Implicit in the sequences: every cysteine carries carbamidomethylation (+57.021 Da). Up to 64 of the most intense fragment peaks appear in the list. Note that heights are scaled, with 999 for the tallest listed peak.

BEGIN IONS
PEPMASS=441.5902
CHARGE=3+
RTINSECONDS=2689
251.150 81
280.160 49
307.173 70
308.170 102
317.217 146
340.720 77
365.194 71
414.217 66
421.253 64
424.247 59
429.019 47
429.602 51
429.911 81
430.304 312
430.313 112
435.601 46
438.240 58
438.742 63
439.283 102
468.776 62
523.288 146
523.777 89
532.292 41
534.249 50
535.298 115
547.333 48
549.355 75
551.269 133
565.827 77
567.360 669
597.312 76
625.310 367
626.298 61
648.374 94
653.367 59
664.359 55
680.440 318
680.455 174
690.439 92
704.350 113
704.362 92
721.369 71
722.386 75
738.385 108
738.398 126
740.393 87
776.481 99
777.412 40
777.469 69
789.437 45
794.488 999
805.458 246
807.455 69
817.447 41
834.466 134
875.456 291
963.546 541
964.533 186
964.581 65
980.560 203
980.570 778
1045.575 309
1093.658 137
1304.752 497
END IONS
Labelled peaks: 317.22 y3, 430.30 y4, 567.36 y5, 680.44 y6, 340.72 y6²⁺, 794.49 y7, 980.57 y8, 1093.66 y9, 547.33 y9²⁺, 532.29 b9²⁺, 777.47 y7-NH3, 963.55 y8-NH3, 625.31 b5-H2O, 626.30 b5-NH3, 738.40 b6-H2O, 875.46 b7-H2O, 1045.58 b9-H2O, 523.29 b9-H2O²⁺, 523.78 b9-NH3²⁺, 251.15 int. LH, 308.17 int. HLG, 365.19 int. NLH, 414.22 int. LWN, 421.25 int. LHLG, 551.27 int. WNLH
Candidate sequences:
1. QTLWNLHLGIK - high
Modified residues: none; Matched intensity: 61%; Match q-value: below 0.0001

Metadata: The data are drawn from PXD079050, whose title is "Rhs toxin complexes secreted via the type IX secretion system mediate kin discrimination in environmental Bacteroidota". Species: Chryseobacterium nematophagum. Experimental condition: material: culture supernatant (secreted proteins); genotype: wild type; time: overnight culture; extract: TCA precipitation. Cleavage enzyme: trypsin. Instrument used: timsTOF HT.